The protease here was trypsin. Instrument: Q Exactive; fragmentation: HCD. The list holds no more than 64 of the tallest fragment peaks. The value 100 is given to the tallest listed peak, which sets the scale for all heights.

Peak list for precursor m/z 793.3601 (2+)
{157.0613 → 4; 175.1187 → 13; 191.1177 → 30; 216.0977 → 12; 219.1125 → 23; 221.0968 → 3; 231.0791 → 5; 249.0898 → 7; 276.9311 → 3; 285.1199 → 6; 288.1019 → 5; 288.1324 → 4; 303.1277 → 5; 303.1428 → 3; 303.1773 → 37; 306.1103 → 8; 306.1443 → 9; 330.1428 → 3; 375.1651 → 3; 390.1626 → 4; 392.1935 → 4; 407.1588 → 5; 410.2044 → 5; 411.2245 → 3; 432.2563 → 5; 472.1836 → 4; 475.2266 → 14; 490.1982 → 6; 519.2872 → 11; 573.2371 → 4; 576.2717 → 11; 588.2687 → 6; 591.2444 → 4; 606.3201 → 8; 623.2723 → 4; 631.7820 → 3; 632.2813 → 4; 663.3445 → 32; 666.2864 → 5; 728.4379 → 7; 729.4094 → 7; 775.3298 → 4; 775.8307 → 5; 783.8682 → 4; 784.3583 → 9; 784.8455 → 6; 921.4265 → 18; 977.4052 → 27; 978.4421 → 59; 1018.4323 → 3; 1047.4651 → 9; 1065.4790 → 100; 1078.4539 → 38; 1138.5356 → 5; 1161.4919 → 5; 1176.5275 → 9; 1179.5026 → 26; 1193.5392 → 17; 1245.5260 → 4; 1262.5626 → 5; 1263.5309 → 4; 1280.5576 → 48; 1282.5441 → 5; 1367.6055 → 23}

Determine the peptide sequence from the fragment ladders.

The precursor at m/z 793.3601 with charge 2+ has a neutral mass of 1584.706 Da.

Reading the y ions from the C-terminus, with water plus a proton (19.018) as the start:
y1 175.1187: +156.1009 = R
y? 432.2563: +257.1376 = a gap that could be E + K, or R + T
y? 519.2872: +87.0309 = S
y? 606.3201: +87.0329 = S
y? 663.3445: +57.0244 = G
y? 921.4265: +258.0820 = perhaps E + E
y? 978.4421: +57.0156 = G
y? 1065.4790: +87.0369 = S
y? 1193.5392: +128.0602 = Q
y? 1367.6055: +174.0663 = perhaps S + S
Subtracting the last y ion from MH+: 218.11 = a gap that could be A + F

Series: b; read from: N-terminus; start: a proton (1.007):
b2 219.1125: +218.1052 = a gap that could be A + F
b3 306.1443: +87.0318 = S

b 306.1443 plus y 1193.5392 differs from the neutral mass plus two protons by 87.04 = S

These steps get as far as {218.1052}SSQSG{258.0820}GSS{257.1376}R, leaving the gaps open.

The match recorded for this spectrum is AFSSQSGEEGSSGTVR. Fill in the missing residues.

218.1052 Da is AF, whose residues add up to 218.106.
258.0820 Da is EE, whose residues add up to 258.085.
257.1376 Da is GTV, whose residues add up to 257.138.
Calculated mass 1584.702 Da; observed 1584.706 Da.

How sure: 99%
Assigned peaks: y1 175.1187 | y4 432.2563 | y5 519.2872 | y6 606.3201 | y7 663.3445 | y9 921.4265 | y10 978.4421 | y11 1065.4790 | y12 1193.5392 | y14 1367.6055 | b2 219.1125 | b3 306.1443 | y11-18 1047.4651 | y12-18^2 588.2687 | y13-18 1262.5626 | y13-18^2 631.7820 | y13-17^2 632.2813 | b3-18 288.1324 | b4-18 375.1651 | b6-17 591.2444 | a2 191.1177 | prec-18^2 784.3583 | prec-17^2 784.8455 | internal SQ 216.0977 | internal SSQ-18 285.1199 | internal SSQ 303.1277 | internal SSQS 390.1626